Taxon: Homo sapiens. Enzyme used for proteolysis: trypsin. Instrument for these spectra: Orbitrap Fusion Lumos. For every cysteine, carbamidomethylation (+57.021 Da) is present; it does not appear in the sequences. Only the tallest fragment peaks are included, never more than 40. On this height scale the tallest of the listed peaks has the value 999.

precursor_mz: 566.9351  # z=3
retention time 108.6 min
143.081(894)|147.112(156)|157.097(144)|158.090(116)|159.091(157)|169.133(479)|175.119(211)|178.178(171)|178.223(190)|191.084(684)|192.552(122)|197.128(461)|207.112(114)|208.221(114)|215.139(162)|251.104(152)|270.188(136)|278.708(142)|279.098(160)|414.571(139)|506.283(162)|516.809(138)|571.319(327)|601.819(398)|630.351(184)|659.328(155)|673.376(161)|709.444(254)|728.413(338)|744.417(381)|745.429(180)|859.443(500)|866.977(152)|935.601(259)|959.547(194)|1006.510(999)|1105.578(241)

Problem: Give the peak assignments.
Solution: 175.119 -> y_1, 673.376 -> y_5, 744.417 -> y_6, 859.443 -> y_7, 1006.510 -> y_8, 1105.578 -> y_9, 601.819 -> y_10++, 659.328 -> y_11++, 158.090 -> y_1-NH3, 191.084 -> a_2

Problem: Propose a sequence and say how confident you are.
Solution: SMYDPVFDATFHLR
Chance of being right: 0.99

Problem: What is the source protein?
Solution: Autotaxin (ENPP2, Q13822), residues 232 to 245.

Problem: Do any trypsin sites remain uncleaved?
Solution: Zero.

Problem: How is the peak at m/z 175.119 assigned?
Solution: m/z 175.119 is assigned as y_1, that is, the last residue (R), charge 1+.